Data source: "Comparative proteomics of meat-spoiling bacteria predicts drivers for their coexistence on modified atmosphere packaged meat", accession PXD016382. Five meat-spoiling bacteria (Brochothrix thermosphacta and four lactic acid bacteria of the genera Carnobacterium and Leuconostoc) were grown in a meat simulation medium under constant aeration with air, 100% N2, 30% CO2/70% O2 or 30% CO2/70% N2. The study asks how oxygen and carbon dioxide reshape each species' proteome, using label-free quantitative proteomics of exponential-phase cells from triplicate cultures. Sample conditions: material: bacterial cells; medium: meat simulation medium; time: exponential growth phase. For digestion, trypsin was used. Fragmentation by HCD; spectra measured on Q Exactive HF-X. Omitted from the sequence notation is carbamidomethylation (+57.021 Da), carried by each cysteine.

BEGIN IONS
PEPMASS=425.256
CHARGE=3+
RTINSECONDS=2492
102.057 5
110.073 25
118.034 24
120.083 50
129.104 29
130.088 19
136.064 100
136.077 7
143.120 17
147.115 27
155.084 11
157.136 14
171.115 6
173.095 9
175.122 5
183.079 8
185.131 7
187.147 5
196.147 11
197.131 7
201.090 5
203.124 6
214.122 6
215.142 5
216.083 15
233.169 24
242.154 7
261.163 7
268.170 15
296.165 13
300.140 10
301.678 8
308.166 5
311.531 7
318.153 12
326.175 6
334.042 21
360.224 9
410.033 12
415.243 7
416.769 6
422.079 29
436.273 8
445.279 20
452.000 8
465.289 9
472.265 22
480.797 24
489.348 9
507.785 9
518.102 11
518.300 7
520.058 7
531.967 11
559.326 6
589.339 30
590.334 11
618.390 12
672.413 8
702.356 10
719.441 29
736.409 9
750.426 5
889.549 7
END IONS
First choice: EAIAGLTETLKK
Estimated confidence: 99%
PTMs: none; Calculated monoisotopic mass: 1272.7289 Da; Cleavages seen: 8 of 11; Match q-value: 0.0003; Protein's organism: Brochothrix thermosphacta; Residues whose order the peaks leave open: E1-A2, T9-K11
Identified fragments: {"a1": 102.057, "y1-H2O": 129.104, "y1-NH3": 130.088, "y1": 147.115, "a2": 173.095, "b2-H2O": 183.079, "b2": 201.090, "internal IAG": 242.154, "b3-H2O": 296.165, "y6²⁺": 360.224, "y7²⁺": 416.769, "y8-H2O²⁺": 436.273, "y8²⁺": 445.279, "y9²⁺": 480.797, "y4": 489.348, "y5": 618.390, "y6": 719.441, "y8": 889.549}